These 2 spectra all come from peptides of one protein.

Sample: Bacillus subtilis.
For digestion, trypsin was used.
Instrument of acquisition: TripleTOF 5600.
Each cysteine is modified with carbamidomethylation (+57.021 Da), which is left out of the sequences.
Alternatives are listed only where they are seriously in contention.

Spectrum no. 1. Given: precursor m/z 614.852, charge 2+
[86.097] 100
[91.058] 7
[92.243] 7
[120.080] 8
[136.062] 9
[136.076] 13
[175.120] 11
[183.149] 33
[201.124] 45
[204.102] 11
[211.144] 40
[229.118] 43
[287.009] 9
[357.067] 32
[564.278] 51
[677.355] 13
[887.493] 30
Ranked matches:
  DLIPIIPYER (very strong)
Explained peaks:
[86.097] 100 "imm L/I"
[91.058] 7 "unknown"
[92.243] 7 "unknown"
[120.080] 8 "unknown"
[136.062] 9 "unknown"
[136.076] 13 "imm Y"
[175.120] 11 "y1"
[183.149] 33 "int. IP-CO"
[201.124] 45 "a2"
[204.102] 11 "unknown"
[211.144] 40 "int. IP"
[229.118] 43 "b2"
[287.009] 9 "unknown"
[357.067] 32 "unknown"
[564.278] 51 "y4"
[677.355] 13 "y5"
[887.493] 30 "y7"

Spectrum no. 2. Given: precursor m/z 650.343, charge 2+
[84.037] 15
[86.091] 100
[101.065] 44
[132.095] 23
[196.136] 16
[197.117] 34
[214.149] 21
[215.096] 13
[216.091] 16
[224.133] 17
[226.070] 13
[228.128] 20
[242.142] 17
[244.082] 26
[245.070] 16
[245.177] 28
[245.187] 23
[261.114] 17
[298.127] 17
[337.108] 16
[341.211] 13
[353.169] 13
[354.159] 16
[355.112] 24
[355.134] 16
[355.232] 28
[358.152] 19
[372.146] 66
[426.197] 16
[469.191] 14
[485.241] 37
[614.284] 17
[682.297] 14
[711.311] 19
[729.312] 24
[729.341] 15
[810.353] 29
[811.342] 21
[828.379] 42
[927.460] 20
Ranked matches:
  NEQLEDVVQLI (very strong)
Explained peaks:
[84.037] 15 "unknown"
[86.091] 100 "unknown"
[101.065] 44 "unknown"
[132.095] 23 "unknown"
[196.136] 16 "unknown"
[197.117] 34 "unknown"
[214.149] 21 "unknown"
[215.096] 13 "unknown"
[216.091] 16 "unknown"
[224.133] 17 "unknown"
[226.070] 13 "unknown"
[228.128] 20 "unknown"
[242.142] 17 "unknown"
[244.082] 26 "unknown"
[245.070] 16 "unknown"
[245.177] 28 "unknown"
[245.187] 23 "y2"
[261.114] 17 "unknown"
[298.127] 17 "unknown"
[337.108] 16 "unknown"
[341.211] 13 "unknown"
[353.169] 13 "unknown"
[354.159] 16 "unknown"
[355.112] 24 "unknown"
[355.134] 16 "b3-NH3"
[355.232] 28 "unknown"
[358.152] 19 "unknown"
[372.146] 66 "b3"
[426.197] 16 "unknown"
[469.191] 14 "unknown"
[485.241] 37 "b4"
[614.284] 17 "b5"
[682.297] 14 "unknown"
[711.311] 19 "b6-H2O"
[729.312] 24 "b6"
[729.341] 15 "unknown"
[810.353] 29 "b7-H2O"
[811.342] 21 "b7-NH3"
[828.379] 42 "b7"
[927.460] 20 "b8"

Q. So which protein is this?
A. Antilisterial bacteriocin subtilosin biosynthesis protein AlbA (albA, P71011).

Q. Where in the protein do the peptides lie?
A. DLIPIIPYER (329-338), NEQLEDVVQLI (438-448).

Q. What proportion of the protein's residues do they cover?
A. They cover 21 of 448 residues (5%).